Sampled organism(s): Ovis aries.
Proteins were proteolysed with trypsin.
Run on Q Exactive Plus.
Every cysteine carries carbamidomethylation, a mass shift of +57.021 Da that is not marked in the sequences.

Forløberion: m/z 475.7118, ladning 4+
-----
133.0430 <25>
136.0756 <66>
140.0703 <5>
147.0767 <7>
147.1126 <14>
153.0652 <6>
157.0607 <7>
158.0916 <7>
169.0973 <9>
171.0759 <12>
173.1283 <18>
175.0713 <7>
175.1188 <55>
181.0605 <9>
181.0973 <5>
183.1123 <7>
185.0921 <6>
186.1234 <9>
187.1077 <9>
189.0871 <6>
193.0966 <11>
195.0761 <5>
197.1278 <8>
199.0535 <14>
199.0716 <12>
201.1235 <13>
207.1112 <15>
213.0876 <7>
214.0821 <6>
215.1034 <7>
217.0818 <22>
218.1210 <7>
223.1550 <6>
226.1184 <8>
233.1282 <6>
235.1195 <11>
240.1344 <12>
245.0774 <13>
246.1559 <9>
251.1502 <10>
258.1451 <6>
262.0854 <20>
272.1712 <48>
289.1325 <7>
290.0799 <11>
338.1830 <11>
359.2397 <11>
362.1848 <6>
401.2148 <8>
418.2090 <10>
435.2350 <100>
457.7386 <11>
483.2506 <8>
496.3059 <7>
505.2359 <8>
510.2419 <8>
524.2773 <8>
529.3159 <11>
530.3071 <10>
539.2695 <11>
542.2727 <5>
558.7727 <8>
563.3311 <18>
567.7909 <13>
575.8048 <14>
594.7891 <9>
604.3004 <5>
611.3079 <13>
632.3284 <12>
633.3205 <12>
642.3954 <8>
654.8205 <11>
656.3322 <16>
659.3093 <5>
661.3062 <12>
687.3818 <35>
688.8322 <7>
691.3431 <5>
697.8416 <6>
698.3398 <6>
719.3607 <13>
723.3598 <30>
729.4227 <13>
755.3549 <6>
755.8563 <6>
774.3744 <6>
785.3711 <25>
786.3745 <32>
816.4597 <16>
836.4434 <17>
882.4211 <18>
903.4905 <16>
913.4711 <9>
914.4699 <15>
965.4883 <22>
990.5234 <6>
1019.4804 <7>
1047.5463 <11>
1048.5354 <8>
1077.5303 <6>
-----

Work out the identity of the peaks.
175.1188,y1 +R
338.1830,y2 +Y
435.2350,y3 +P
218.1210,y3 2+
563.3311,y4 +K
723.3598,y5 +C
362.1848,y5 2+
836.4434,y6 +I
965.4883,y7 +E
483.2506,y7 2+
575.8048,y9 2+ +GK
633.3205,y10 2+ +D
697.8416,y11 2+ +E
755.3549,y12 2+ +D
290.0799,b2 +CE
158.0916,y1-NH3
418.2090,y3-NH3
688.8322,y11-H2O 2+
133.0430,a1
262.0854,a2
136.0756,Y immonium
698.3398,y11 2+ 13C
755.8563,y12 2+ 13C

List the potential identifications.
CETDEDGKEICKPYR [99%]
Probably mixed in: ISSSGSSSSLKEPR/3 at m/z 474.58, with b2 201.1235, y2 272.1712, y3 401.2148, y5 642.3954, y6 729.4227, y7 816.4597, y8 903.4905, y9 990.5234, y10 1047.5463